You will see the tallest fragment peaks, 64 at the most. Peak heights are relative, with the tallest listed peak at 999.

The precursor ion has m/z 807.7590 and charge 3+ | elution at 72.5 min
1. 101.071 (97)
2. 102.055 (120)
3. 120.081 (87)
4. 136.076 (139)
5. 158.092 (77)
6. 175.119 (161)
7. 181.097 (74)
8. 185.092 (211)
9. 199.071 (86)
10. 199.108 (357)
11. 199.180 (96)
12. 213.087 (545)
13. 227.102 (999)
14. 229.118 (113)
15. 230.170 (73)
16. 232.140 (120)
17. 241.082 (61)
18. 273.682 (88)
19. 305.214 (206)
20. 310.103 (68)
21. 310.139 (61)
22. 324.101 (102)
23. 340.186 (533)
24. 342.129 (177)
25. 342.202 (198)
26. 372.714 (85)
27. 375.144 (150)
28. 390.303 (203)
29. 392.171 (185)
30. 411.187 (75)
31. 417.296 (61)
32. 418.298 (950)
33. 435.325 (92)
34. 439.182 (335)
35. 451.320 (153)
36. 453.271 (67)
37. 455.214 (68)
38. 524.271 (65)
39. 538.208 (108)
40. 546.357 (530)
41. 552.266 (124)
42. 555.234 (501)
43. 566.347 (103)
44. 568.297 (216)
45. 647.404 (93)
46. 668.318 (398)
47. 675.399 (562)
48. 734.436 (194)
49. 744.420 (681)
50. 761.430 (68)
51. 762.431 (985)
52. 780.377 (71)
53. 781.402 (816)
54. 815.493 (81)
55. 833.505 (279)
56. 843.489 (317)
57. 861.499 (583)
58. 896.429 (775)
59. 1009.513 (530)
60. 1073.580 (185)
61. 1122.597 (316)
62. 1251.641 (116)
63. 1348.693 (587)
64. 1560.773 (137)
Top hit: [+304.2071]-LQESVPDPELIDLIYC[+57.0215]GR
Confidence: 0.99
Close rivals: none close
Molecular formula: C101[13C]7H174N24[15N]2O34S
Monoisotopic mass: 2420.2582 Da
Explained intensity: 91%
Backbone bonds with an ion: 16 of 17
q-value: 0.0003
Protein's organism: Homo sapiens
Residues whose order the peaks leave open: P6-D7
Fragment assignments:
| m/z | ion |
|---|---|
| 101.071 | imm Q |
| 102.055 | imm E |
| 136.076 | imm Y |
| 158.092 | y(1)-NH3+ |
| 175.119 | y(1)+ |
| 185.092 | internal-PD-CO |
| 199.108 | internal-PE-CO |
| 213.087 | internal-PD |
| 227.102 | internal-PE |
| 229.118 | internal-ID |
| 232.140 | y(2)+ |
| 305.214 | tag ion |
| 310.139 | internal-PDP |
| 324.101 | internal-YC[+57.0215] |
| 340.186 | internal-PEL |
| 342.129 | internal-DPE |
| 342.202 | internal-LID |
| 375.144 | y(3)-NH3+ |
| 390.303 | a(1)+ |
| 392.171 | y(3)+ |
| 418.298 | b(1)+ |
| 439.182 | internal-PDPE |
| 453.271 | internal-PELI |
| 455.214 | internal-DPEL |
| 538.208 | y(4)-NH3+ |
| 546.357 | b(2)+ |
| 552.266 | internal-PDPEL |
| 555.234 | y(4)+ |
| 568.297 | internal-PELID |
| 647.404 | a(3)+ |
| 668.318 | y(5)+ |
| 675.399 | b(3)+ |
| 734.436 | a(4)+ |
| 744.420 | b(4)-H2O+ |
| 762.431 | b(4)+ |
| 781.402 | y(6)+ |
| 833.505 | a(5)+ |
| 843.489 | b(5)-H2O+ |
| 861.499 | b(5)+ |
| 896.429 | y(7)+ |
| 1009.513 | y(8)+ |
| 1073.580 | b(7)+ |
| 1122.597 | y(9)+ |
| 1251.641 | y(10)+ |
| 1348.693 | y(11)+ |
| 1560.773 | y(13)+ |

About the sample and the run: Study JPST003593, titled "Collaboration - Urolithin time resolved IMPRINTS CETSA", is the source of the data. organism=Homo sapiens. The sample: strain: HEK293; material: cells; fraction: 8. Digestion was done with trypsin. Acquisition: HCD on Q Exactive.